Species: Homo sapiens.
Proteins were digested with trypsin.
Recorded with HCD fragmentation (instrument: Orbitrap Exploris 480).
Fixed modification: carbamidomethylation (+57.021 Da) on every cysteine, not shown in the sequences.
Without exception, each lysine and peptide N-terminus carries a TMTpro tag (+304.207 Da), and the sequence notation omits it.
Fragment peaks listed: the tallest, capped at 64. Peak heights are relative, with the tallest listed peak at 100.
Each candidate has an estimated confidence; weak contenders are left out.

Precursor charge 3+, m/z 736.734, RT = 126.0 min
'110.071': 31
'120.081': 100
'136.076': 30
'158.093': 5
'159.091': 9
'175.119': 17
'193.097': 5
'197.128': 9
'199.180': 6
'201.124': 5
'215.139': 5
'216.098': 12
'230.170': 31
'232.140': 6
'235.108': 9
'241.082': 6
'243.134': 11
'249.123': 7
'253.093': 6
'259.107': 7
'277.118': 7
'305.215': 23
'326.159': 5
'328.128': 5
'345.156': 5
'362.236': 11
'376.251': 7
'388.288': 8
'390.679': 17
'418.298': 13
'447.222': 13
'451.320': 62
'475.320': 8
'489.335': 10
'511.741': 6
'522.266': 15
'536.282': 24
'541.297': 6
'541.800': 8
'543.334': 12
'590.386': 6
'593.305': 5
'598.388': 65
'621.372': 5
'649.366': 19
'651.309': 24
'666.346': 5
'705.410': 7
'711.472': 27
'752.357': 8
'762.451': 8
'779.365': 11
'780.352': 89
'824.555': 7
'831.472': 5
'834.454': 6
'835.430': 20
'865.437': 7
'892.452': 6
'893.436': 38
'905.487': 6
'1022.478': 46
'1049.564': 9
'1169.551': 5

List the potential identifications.
GCEEIEFSQLIFK, probability 0.99

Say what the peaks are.
immonium F 120.081; int EI-CO 215.139; int SQ 216.098; int FS 235.108; int EI 243.134; int EF-CO 249.123; int EF-H2O 259.107; int EF 277.118; tag ion 305.215; b1 362.236; y1 451.320; b2 522.266; y2 598.388; b3 651.309; y3 711.472; a4 752.357; b4 780.352; y4 824.555; a5 865.437; b5 893.436; b6 1022.478; b7 1169.551

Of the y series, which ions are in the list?
y1, y2, y3 and y4.

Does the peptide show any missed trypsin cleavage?
No missed cleavages.

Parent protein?
Alpha-protein kinase 2 (ALPK2, Q86TB3), residues 1889 to 1901.